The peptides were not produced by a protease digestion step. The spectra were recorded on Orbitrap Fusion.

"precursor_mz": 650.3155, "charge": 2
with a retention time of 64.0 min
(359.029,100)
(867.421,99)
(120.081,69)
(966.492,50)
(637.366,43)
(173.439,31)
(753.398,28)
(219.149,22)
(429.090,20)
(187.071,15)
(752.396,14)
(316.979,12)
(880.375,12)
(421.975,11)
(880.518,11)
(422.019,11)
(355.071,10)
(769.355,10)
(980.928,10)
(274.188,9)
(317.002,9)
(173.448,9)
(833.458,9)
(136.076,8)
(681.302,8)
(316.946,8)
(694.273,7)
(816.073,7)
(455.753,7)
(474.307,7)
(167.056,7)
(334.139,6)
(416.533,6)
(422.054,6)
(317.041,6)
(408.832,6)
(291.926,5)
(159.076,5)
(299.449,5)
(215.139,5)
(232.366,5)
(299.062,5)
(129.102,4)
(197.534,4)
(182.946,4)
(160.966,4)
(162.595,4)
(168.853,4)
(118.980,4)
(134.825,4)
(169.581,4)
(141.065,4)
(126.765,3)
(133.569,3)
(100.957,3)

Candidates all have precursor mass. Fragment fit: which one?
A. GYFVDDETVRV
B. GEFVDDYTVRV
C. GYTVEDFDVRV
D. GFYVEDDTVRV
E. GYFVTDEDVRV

It is B, GEFVDDYTVRV.

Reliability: confident
Assigned peaks:
274.188	y2
474.307	y4
637.366	y5
752.396	y6
867.421	y7
966.492	y8
187.071	b2
334.139	b3
159.076	a2
120.081	F immonium
136.076	Y immonium